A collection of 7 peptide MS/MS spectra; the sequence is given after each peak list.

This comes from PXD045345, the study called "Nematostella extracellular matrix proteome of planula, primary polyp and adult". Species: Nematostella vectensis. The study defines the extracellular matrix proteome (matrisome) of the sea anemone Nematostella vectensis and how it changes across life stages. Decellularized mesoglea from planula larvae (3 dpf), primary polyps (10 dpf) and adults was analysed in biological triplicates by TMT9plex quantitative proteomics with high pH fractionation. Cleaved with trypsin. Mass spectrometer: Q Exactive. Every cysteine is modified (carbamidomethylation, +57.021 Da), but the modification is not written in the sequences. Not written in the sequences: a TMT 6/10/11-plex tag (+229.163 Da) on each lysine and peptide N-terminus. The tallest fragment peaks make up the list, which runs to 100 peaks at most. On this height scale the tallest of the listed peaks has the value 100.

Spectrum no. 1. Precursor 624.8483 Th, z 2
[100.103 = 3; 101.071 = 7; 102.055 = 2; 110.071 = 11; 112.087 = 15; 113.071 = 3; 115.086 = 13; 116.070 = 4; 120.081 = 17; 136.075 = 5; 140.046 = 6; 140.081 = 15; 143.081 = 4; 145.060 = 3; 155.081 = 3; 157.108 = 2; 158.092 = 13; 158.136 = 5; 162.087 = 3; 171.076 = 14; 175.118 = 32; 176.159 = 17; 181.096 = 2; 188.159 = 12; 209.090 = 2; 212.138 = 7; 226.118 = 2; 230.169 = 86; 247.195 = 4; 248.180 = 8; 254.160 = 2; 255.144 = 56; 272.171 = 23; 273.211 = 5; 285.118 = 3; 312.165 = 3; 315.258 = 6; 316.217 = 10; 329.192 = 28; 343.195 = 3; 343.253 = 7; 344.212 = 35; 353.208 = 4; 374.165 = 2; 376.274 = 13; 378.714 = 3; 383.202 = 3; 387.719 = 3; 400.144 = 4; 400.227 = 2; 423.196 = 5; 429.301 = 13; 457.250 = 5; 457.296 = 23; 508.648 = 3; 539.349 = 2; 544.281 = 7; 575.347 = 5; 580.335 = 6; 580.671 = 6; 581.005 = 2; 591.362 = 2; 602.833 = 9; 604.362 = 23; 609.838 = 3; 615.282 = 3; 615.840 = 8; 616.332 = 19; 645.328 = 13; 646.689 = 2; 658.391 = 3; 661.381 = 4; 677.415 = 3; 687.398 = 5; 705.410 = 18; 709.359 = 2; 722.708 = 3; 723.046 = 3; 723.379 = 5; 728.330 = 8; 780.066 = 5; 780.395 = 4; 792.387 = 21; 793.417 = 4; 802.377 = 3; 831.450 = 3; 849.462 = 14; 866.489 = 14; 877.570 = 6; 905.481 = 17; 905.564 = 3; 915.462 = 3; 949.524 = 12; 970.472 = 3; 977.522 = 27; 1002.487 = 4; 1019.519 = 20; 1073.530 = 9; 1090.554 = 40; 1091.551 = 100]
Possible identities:
* NLFTSGQPR 99%
PTMs: only the fixed ones
Theoretical neutral mass: 1247.6825 Da
Protein match: VWFA domain-containing protein (NEMVEDRAFT_v1g207953, A7S7E3)
Position in protein: 3596-3604
Annotated peaks:
mz,ion
101.071,imm Q
112.087,imm R-NH3
120.081,imm F
157.108,y1-H2O+
158.092,y1-NH3+
175.118,y1+
230.169,intact tag
254.160,y2-H2O+
255.144,y2-NH3+
272.171,y2+
316.217,a1+
344.212,b1+
374.165,int(TSGQ)
383.202,y3-NH3+
400.227,y3+
429.301,a2+
457.250,y4+
457.296,b2+
544.281,y5+
604.362,b3+
615.840,prec-H2O++
616.332,prec-NH3++
645.328,y6+
677.415,a4+
687.398,b4-H2O+
705.410,b4+
831.450,b6-H2O+
849.462,b6+
905.481,y8+
949.524,a7+
977.522,b7+

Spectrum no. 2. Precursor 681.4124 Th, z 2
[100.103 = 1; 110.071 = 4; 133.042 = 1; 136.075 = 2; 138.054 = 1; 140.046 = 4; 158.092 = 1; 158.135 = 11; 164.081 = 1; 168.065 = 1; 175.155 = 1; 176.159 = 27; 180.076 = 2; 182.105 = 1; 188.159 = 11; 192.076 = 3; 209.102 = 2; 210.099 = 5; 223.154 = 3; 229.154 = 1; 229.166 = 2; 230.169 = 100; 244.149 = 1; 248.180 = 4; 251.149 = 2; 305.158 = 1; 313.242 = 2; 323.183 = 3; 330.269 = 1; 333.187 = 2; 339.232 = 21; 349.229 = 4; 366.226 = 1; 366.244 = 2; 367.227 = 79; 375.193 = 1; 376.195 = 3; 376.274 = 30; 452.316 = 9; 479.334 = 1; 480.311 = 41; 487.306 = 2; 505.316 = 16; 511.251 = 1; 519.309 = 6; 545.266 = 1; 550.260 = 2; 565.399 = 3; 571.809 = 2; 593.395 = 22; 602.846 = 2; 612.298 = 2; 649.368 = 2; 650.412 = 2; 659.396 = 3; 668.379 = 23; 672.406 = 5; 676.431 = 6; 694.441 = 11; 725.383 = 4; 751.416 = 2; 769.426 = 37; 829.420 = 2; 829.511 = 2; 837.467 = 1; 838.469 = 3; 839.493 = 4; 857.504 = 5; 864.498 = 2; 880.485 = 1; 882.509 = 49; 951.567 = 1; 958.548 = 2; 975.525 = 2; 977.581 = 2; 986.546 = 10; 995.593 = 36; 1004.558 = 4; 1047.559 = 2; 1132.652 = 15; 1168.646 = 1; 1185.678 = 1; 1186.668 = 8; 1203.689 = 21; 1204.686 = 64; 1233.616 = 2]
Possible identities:
* HILTYEK 99%
PTMs: only the fixed ones
Theoretical neutral mass: 1360.8120 Da
Protein match: Spectrin beta chain (NEMVEDRAFT_v1g165235, A7S1C0)
Position in protein: 1913-1919
Annotated peaks:
mz,ion
110.071,imm H
136.075,imm Y
230.169,intact tag
339.232,a1+
367.227,b1+
376.274,y1+
452.316,a2+
480.311,b2+
487.306,y2-H2O+
505.316,y2+
565.399,a3+
593.395,b3+
668.379,y3+
672.406,prec-H2O++
676.431,b4-H2O+
694.441,b4+
751.416,y4-H2O+
769.426,y4+
829.511,a5+
839.493,b5-H2O+
857.504,b5+
864.498,y5-H2O+
882.509,y5+
958.548,a6+
977.581,y6-H2O+
986.546,b6+
995.593,y6+

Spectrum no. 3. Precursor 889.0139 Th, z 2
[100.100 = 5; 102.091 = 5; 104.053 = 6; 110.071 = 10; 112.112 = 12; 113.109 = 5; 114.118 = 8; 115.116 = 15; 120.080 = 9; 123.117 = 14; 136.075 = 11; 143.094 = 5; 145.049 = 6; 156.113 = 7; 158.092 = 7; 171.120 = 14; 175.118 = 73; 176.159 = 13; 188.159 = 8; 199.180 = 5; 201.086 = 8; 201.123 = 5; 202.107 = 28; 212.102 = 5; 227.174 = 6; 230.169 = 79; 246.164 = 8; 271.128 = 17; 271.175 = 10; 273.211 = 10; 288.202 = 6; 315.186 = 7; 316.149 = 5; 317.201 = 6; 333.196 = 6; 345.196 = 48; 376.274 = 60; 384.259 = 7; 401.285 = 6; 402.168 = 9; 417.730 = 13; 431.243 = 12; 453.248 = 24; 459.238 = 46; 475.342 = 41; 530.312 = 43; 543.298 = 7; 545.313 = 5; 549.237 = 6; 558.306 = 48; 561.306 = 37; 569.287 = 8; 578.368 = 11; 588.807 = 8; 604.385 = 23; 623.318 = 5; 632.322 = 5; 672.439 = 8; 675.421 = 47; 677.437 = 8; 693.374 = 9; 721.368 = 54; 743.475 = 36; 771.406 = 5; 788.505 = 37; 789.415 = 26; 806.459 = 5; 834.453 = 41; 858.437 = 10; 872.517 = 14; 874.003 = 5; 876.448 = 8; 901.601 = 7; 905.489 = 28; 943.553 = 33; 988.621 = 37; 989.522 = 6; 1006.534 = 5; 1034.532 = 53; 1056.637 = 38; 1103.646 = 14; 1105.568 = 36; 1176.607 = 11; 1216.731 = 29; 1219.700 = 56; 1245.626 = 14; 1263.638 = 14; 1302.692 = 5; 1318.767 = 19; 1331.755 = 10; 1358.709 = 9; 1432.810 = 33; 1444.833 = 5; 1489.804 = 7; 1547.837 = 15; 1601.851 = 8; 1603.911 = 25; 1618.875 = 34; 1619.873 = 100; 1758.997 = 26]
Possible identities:
* DNVYLAEAASLLIR 90%
PTMs: only the fixed ones
Theoretical neutral mass: 1775.9984 Da
Protein match: CDK5 regulatory subunit-associated protein 3 (NEMVEDRAFT_v1g165217, A7S1A2)
Position in protein: 114-127
Annotated peaks:
mz,ion
136.075,imm Y
158.092,y1-NH3+
175.118,y1+
199.180,int(LL-CO)
201.086,int(AE)
201.123,int(SL)
227.174,int(LL)
230.169,intact tag
271.175,y2-NH3+
288.202,y2+
317.201,a1+
345.196,b1+
384.259,y3-NH3+
401.285,y3+
431.243,a2+
459.238,b2+
530.312,a3+
558.306,b3+
672.439,y6+
693.374,a4+
721.368,b4+
743.475,y7+
806.459,a5+
834.453,b5+
872.517,y8+
905.489,b6+
943.553,y9+
1006.534,a7+
1034.532,b7+
1056.637,y10+
1105.568,b8+
1176.607,b9+
1219.700,y11+
1245.626,b10-H2O+
1263.638,b10+
1318.767,y12+
1358.709,b11-H2O+
1432.810,y13+
1489.804,b12+

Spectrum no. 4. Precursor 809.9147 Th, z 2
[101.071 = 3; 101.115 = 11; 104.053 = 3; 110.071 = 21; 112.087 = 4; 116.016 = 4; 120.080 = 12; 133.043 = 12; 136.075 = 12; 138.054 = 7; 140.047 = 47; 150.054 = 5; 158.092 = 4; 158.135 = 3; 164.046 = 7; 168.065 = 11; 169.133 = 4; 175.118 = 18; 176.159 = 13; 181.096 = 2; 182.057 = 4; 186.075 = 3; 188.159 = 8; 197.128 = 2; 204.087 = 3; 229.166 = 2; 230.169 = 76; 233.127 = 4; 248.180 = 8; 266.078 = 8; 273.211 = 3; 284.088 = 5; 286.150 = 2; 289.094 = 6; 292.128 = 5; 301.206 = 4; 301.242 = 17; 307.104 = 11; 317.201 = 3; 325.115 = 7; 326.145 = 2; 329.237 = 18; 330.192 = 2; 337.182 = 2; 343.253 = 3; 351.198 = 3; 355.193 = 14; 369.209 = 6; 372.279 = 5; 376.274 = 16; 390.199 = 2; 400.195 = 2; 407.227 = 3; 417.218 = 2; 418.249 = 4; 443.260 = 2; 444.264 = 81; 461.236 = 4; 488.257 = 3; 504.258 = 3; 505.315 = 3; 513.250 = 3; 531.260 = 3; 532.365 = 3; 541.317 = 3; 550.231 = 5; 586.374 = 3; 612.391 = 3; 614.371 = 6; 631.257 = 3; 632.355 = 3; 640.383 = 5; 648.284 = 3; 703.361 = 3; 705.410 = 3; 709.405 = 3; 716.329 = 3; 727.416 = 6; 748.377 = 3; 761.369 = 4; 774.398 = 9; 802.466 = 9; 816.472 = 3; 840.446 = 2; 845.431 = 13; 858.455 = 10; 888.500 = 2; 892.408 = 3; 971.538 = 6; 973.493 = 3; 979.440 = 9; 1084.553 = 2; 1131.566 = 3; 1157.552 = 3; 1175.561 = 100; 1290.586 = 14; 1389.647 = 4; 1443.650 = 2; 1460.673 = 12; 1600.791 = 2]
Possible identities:
* VDPVSMICAGGQR 99%
PTMs: only the fixed ones
Theoretical neutral mass: 1617.8170 Da
Protein match: Peptidase S1 domain-containing protein (NEMVEDRAFT_v1g26281, A7S377)
Position in protein: 146-158
Annotated peaks:
mz,ion
101.071,imm Q
104.053,imm M
112.087,imm R-NH3
133.043,imm C(cam)
158.092,y1-NH3+
175.118,y1+
230.169,intact tag
286.150,y2-NH3+
289.094,int(CAG)
301.242,a1+
329.237,b1+
400.195,y4-NH3+
417.218,y4+
444.264,b2+
488.257,y5+
541.317,b3+
612.391,a4+
631.257,y6-NH3+
640.383,b4+
648.284,y6+
709.405,b5-H2O+
727.416,b5+
761.369,y7+
840.446,b6-H2O+
858.455,b6+
892.408,y8+
971.538,b7+
979.440,y9+
1131.566,b8+
1157.552,y11-H2O+
1175.561,y11+
1290.586,y12+

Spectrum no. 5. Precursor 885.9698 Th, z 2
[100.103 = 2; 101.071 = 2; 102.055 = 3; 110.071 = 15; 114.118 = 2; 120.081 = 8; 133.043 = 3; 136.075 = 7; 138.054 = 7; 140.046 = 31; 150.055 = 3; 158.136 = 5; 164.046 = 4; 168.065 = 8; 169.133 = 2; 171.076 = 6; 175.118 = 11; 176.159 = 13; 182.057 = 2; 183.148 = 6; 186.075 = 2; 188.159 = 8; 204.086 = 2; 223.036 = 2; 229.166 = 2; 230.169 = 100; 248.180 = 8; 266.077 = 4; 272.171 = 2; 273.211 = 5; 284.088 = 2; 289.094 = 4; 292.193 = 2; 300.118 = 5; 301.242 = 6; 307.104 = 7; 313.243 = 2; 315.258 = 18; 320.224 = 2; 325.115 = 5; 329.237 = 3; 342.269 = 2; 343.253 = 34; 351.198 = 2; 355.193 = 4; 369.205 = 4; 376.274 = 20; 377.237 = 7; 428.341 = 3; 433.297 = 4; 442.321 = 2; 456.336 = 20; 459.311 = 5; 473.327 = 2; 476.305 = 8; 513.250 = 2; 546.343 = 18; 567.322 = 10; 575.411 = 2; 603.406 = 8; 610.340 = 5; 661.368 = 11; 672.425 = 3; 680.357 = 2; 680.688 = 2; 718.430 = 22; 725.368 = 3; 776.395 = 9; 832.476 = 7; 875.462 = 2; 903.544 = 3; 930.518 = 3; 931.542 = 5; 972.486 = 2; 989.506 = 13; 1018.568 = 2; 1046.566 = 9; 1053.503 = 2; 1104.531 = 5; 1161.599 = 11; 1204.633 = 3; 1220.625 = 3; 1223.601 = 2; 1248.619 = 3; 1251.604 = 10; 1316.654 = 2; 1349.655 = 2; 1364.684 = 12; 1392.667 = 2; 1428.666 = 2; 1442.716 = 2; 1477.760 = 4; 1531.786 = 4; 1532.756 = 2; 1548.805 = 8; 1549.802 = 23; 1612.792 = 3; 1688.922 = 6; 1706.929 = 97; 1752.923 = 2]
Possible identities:
* ILFDNVDDSM[+15.9949]K 99%
PTMs: oxidation on M10
Theoretical neutral mass: 1769.9275 Da
Protein match: Metalloendopeptidase (NEMVEDRAFT_v1g109423, A7S8W2)
Position in protein: 85-95
Annotated peaks:
mz,ion
120.081,imm F
230.169,intact tag
315.258,a1+
343.253,b1+
376.274,y1+
428.341,a2+
456.336,b2+
459.311,y2-CH4SO+
546.343,y3-CH4SO+
575.411,a3+
603.406,b3+
610.340,y3+
661.368,y4-CH4SO+
718.430,b4+
725.368,y4+
776.395,y5-CH4SO+
832.476,b5+
875.462,y6-CH4SO+
903.544,a6+
931.542,b6+
989.506,y7-CH4SO+
1018.568,a7+
1046.566,b7+
1053.503,y7+
1104.531,y8-CH4SO+
1161.599,b8+
1220.625,a9+
1248.619,b9+
1251.604,y9-CH4SO+
1364.684,y10-CH4SO+

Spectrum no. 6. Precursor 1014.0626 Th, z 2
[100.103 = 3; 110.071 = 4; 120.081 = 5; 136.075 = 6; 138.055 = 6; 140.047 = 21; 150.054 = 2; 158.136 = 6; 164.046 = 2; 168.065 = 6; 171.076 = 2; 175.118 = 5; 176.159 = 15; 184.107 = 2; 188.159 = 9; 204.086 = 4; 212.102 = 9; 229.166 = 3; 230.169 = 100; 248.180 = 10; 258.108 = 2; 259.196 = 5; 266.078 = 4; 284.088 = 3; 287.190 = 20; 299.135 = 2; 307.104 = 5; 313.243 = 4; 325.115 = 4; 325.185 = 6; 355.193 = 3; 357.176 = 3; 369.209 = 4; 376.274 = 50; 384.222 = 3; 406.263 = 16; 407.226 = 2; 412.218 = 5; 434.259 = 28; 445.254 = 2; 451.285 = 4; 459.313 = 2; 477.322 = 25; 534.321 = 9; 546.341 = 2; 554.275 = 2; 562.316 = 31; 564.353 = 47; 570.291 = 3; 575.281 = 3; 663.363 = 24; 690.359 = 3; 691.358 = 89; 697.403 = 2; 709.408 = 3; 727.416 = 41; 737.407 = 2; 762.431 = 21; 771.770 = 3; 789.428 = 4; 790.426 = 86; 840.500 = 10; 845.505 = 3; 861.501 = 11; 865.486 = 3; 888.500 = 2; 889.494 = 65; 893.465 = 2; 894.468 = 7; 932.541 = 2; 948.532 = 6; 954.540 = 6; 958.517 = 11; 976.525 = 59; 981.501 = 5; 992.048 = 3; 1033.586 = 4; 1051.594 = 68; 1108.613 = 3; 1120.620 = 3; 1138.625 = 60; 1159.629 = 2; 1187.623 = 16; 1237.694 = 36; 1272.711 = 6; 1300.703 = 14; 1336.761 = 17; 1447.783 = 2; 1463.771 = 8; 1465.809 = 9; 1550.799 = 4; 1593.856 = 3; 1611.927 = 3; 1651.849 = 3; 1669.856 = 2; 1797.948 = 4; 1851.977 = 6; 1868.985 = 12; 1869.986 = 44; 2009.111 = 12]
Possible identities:
* GFQEVVSPNIYSTK 99%
PTMs: only the fixed ones
Theoretical neutral mass: 2026.1141 Da
Protein match: threonine--tRNA ligase (NEMVEDRAFT_v1g219591, A7SYN6)
Position in protein: 204-217
Annotated peaks:
mz,ion
120.081,imm F
136.075,imm Y
184.107,int(PN-CO)
212.102,int(PN)
230.169,intact tag
258.108,int(QE)
259.196,a1+
287.190,b1+
299.135,int(SPN)
325.185,int(PNI)
357.176,int(QEV)
376.274,y1+
406.263,a2+
412.218,int(SPNI)
434.259,b2+
459.313,y2-H2O+
477.322,y2+
534.321,a3+
546.341,y3-H2O+
562.316,b3+
564.353,y3+
575.281,int(PNIYS)
663.363,a4+
691.358,b4+
709.408,y4-H2O+
727.416,y4+
762.431,a5+
790.426,b5+
840.500,y5+
861.501,a6+
889.494,b6+
948.532,a7+
954.540,y6+
958.517,b7-H2O+
976.525,b7+
1033.586,y7-H2O+
1051.594,y7+
1120.620,y8-H2O+
1138.625,y8+
1159.629,a9+
1187.623,b9+
1237.694,y9+
1272.711,a10+
1300.703,b10+
1336.761,y10+
1447.783,y11-H2O+
1463.771,b11+
1465.809,y11+
1550.799,b12+
1593.856,y12+
1651.849,b13+

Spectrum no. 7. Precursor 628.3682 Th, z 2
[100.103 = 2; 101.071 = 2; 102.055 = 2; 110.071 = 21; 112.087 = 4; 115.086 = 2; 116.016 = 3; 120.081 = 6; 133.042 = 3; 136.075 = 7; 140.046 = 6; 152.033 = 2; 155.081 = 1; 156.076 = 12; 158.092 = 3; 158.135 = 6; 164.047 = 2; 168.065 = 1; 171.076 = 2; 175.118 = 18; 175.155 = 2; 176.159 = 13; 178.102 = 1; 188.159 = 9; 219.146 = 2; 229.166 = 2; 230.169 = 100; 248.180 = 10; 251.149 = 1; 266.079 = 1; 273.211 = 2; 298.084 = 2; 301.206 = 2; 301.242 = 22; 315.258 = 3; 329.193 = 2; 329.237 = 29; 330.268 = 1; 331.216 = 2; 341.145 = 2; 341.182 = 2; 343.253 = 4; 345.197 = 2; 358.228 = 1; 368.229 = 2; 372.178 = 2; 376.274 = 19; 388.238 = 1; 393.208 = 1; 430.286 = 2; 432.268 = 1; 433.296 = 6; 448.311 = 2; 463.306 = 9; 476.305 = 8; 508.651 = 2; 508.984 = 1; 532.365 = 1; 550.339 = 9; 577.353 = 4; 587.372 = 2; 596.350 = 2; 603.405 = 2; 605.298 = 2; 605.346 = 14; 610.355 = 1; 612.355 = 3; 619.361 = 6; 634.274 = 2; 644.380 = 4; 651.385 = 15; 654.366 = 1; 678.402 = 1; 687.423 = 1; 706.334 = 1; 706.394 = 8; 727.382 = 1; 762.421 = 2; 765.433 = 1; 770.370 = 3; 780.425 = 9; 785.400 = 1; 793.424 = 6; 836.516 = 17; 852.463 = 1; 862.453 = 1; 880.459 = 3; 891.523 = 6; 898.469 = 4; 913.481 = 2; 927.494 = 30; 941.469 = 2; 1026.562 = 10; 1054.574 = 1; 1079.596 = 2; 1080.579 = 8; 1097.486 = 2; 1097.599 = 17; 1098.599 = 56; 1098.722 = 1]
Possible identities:
* VFETSSK 99%
PTMs: only the fixed ones
Theoretical neutral mass: 1254.7225 Da
Protein match: Ras-related protein Rab-24 (NEMVEDRAFT_v1g234148, A7RLB7)
Position in protein: 150-156
Annotated peaks:
mz,ion
102.055,imm E
120.081,imm F
230.169,intact tag
301.242,a1+
329.237,b1+
376.274,y1+
448.311,a2+
463.306,y2+
476.305,b2+
550.339,y3+
577.353,a3+
605.346,b3+
619.361,prec-H2O++
651.385,y4+
678.402,a4+
706.394,b4+
762.421,y5-H2O+
765.433,a5+
780.425,y5+
793.424,b5+
852.463,a6+
862.453,b6-H2O+
880.459,b6+
927.494,y6+